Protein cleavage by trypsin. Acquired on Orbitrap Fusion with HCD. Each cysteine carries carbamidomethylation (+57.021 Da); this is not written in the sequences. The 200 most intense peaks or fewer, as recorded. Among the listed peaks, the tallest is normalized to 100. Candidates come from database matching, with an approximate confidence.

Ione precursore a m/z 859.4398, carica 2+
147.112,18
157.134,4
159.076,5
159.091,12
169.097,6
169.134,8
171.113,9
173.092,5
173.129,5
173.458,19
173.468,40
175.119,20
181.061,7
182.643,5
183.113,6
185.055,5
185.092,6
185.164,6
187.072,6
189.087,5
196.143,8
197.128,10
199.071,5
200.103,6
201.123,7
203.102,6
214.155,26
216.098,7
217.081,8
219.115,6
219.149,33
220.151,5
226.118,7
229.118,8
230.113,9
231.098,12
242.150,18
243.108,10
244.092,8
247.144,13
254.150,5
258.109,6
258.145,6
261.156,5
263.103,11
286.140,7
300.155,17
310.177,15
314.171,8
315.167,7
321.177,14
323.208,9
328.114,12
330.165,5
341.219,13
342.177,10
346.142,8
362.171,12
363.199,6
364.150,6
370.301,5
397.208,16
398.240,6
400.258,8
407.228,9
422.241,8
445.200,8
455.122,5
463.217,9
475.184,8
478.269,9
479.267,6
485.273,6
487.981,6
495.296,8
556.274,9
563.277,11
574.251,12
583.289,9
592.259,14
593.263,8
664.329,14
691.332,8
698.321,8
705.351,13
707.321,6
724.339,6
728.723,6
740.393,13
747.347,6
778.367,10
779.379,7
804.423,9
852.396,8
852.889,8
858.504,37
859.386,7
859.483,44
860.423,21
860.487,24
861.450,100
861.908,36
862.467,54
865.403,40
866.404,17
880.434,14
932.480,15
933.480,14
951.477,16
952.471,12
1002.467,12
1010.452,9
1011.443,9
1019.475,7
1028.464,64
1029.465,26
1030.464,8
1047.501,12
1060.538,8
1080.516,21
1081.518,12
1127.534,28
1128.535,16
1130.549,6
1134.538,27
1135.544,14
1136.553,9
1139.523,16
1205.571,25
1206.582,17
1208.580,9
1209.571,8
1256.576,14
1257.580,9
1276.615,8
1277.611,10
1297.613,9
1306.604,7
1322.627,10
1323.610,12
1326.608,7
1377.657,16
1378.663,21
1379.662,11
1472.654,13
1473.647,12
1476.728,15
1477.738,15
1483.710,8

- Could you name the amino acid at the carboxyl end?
  That is arginine (R).

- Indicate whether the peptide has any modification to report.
  No, nothing to report.

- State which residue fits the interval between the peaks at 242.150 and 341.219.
  A residue mass of 99.068, that of valine (V), matches the observed gap of 99.069.

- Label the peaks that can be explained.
  y12 (1134.538), a2 (214.155), y13 (1205.571), y15 isotope (1378.663), y1 (175.119), b2 (242.150), y13 isotope (1206.582), y15 (1377.657), y16 isotope (1477.738), y16 (1476.728), y10 (932.480), y10 isotope (933.480), y12 isotope (1135.544), y7 (705.351), b3 (341.219), y11 (1047.501), y15 2nd isotope (1379.662), y14 isotope (1277.611), b3-H2O (323.208), y8 (804.423), y12 2nd isotope (1136.553), y14 (1276.615), b5-H2O (495.296)

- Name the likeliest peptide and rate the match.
  #1 QIVTAASDGAVASTAAER | good

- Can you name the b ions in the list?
  b2 and b3.

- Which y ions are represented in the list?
  y1, y7, y8, y10, y11, y12, y13, y14, y15 and y16.

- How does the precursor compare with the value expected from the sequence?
  The error is +0.5 ppm, given a calculated m/z of 859.4394.

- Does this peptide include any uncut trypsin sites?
  No.